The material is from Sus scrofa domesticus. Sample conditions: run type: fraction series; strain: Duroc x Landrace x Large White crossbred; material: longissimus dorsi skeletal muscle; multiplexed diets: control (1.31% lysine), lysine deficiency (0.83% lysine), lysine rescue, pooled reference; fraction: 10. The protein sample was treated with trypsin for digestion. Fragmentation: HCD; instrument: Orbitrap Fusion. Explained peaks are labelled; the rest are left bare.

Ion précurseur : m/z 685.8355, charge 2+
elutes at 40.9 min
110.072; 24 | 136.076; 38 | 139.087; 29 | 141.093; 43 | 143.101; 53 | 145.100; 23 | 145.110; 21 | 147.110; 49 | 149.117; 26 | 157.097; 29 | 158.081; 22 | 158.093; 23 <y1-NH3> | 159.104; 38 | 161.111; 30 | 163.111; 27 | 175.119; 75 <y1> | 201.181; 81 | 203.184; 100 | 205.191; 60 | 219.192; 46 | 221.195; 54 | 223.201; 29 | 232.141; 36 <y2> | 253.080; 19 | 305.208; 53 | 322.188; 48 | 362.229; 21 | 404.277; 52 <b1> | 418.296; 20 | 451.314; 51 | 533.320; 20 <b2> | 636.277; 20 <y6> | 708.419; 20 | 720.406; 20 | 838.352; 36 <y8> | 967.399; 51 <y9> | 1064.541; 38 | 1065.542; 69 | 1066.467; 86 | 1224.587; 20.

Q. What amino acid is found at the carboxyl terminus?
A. R = arginine.

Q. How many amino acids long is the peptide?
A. It has 10 residues.

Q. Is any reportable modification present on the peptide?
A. Yes, specifically an iTRAQ 8-plex tag on the N-terminus.

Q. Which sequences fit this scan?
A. (itraq8)-VEAMSGMEGR - secure, 99%

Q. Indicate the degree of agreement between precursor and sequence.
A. The computed m/z is 685.8391; the error is therefore -5.3 ppm.